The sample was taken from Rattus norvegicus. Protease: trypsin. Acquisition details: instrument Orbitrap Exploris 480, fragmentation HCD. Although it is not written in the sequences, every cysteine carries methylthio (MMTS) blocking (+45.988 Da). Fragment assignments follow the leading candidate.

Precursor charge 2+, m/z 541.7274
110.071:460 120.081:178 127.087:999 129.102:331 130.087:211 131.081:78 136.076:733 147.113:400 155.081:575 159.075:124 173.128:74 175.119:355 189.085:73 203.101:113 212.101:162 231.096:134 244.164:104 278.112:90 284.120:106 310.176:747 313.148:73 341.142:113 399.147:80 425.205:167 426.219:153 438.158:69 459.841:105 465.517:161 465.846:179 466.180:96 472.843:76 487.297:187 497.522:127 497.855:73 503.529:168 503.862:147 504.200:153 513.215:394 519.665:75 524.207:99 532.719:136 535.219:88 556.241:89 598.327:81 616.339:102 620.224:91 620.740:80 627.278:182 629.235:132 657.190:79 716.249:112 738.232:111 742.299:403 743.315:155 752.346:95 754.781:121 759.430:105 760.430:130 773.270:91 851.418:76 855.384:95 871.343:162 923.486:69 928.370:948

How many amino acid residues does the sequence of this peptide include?
A total of 10 residues.

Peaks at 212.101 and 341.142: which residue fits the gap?
Gap: 129.041 | Match: glutamate (E) | Residue mass: 129.043

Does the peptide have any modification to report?
No.

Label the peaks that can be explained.
  147.11 y1
  310.18 y2
  425.21 y3
  556.24 y4
  627.28 y5
  742.30 y6
  871.34 y7
  928.37 y8
  513.22 y9²⁺
  155.08 b2
  212.10 b3
  341.14 b4
  773.27 b8
  129.10 y1-H2O
  130.09 y1-NH3
  438.16 b5-H2O
  127.09 a2
  313.15 a4
  532.72 precursor-H2O²⁺
  284.12 int(PGE)
  399.15 int(PGED)
  136.08 immonium Y

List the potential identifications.
GPGEDAMDYK
Estimated probability: 0.99

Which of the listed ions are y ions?
y1, y2, y3, y4, y5, y6, y7, y8 and y9.

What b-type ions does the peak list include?
b2, b3, b4 and b8.